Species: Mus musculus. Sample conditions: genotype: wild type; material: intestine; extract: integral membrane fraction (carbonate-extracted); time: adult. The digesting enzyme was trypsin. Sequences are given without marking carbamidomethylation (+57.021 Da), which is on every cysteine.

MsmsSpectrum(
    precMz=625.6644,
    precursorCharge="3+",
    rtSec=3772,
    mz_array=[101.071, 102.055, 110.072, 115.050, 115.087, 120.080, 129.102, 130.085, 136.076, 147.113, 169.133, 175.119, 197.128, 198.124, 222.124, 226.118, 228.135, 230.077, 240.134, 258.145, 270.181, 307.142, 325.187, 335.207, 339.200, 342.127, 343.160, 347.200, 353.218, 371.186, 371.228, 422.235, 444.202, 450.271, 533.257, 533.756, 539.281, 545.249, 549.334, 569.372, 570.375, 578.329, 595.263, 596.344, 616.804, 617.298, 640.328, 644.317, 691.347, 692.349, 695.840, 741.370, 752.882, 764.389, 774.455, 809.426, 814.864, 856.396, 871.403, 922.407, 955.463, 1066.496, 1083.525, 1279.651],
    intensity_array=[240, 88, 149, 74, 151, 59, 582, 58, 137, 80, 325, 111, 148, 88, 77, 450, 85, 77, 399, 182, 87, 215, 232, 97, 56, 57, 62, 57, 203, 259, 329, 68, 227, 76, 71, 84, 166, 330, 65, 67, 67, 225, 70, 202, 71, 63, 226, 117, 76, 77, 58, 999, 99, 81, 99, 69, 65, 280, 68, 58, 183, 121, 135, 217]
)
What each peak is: 101.071 imm(Q), 102.055 a1, 110.072 imm(H), 129.102 y1-H2O, 130.085 y1-NH3, 147.113 y1, 169.133 internal PV-CO, 197.128 internal PV, 198.124 internal PQ-CO, 226.118 internal PQ, 228.135 internal VQ, 240.134 b2-H2O, 258.145 b2, 307.142 y2, 325.187 internal QPV, 339.200 internal LPQ, 343.160 internal QVD, 347.200 b6^2, 353.218 b3-H2O, 371.186 y6^2, 371.228 b3, 444.202 y3, 450.271 b4-H2O, 533.257 y9-H2O^2, 533.756 y9-NH3^2, 539.281 internal PVQVD, 545.249 y4, 578.329 b5-H2O, 595.263 internal PVTHC, 596.344 b5, 640.328 y11^2, 644.317 y5, 695.840 y12-NH3^2, 741.370 y6, 752.882 y13^2, 774.455 b7-H2O, 809.426 y14^2, 856.396 y7, 955.463 y8, 1066.496 y9-NH3, 1083.525 y9, 1279.651 y11
Likeliest peptide: EKLPQPVQVDPVTHCK
Confidence: 99%
PTMs: only the fixed ones | Elemental formula: C82H135N23O25S | Calculated monoisotopic mass: 1873.9720 Da | Cleavages seen: 13 of 15 | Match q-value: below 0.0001 | From protein: Integrin beta-1 (Itgb1, P09055) | Protein positions: 677-692